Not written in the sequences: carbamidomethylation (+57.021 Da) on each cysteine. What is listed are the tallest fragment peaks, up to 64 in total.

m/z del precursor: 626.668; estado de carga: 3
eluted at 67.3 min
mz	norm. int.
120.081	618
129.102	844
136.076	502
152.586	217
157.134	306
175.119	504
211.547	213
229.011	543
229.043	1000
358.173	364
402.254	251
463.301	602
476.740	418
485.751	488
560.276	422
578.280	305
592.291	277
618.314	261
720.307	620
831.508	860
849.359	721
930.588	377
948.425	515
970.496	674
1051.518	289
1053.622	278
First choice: LVHIPTGLVVECQQER
Estimated confidence: very strong
Modifications: only the fixed ones
Formula: C81H136N24O25S
Theoretical neutral mass: 1876.9829 Da
Intensity explained: 39%
Cleavages seen: 8 of 15
Protein: Peptide chain release factor 1, mitochondrial (MTRF1, O75570)
Position in protein: 324-339
Species: Homo sapiens
Labelled peaks:
y1	175.119
y2^2+	152.586
y4	560.276
y5	720.307
y6	849.359
y7	948.425
b4	463.301
b8	831.508
b9	930.588

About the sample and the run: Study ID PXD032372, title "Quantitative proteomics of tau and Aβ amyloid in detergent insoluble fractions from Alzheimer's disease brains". This one is from Homo sapiens. The sample: material: frontal cortex; clinical group: Alzheimer's disease. Peptides were produced with trypsin as the protease. Spectra from Orbitrap Eclipse, fragmentation method HCD.